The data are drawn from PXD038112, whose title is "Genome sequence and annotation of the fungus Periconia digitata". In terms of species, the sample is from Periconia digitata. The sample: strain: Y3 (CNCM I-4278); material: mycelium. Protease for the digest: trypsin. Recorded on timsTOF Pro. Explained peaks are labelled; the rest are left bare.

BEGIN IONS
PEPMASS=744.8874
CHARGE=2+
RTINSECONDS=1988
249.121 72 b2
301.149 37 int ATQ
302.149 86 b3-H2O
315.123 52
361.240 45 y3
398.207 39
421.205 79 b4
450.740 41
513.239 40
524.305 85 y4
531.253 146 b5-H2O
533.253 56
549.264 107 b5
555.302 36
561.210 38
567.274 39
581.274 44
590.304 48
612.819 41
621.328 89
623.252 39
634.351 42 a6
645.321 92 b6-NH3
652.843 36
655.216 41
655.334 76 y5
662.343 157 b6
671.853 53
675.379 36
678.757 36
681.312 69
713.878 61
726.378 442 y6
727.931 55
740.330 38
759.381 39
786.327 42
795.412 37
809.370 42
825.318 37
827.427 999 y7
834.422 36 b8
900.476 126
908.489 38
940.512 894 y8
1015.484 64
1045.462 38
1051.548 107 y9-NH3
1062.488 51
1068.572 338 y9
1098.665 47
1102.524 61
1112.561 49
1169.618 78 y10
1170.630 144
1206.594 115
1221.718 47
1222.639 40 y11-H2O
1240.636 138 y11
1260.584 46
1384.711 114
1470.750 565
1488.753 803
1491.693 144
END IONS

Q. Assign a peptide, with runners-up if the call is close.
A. FTATQITAMYLTK
Chance of being right: 99%